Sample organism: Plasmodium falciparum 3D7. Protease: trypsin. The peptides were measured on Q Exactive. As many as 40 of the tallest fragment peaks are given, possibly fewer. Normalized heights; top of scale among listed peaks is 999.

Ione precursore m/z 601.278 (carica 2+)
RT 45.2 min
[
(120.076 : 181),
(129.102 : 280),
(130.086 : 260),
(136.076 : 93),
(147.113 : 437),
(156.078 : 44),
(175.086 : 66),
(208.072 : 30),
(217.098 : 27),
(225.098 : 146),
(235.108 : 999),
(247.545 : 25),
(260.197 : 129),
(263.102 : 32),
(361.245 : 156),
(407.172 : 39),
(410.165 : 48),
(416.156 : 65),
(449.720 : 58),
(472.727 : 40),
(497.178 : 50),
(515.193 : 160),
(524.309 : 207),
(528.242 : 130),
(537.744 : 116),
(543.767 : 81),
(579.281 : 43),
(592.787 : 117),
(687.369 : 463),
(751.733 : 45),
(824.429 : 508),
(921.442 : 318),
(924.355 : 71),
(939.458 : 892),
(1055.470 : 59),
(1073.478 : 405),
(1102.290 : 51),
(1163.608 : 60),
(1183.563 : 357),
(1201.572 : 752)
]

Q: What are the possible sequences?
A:
* DFN[Deamidated]HYYTLK - firm

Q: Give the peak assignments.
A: y1-H2O = 129.102, y1-NH3 = 130.086, Imm-Y = 136.076, y1 = 147.113, a2 = 235.108, y2 = 260.197, b2 = 263.102, y3 = 361.245, int N[Deamidated]HY = 416.156, b4-H2O = 497.178, b4 = 515.193, y4 = 524.309, y8++ = 543.767, y5 = 687.369, y6 = 824.429, y7-H2O = 921.442, b7-H2O = 924.355, y7 = 939.458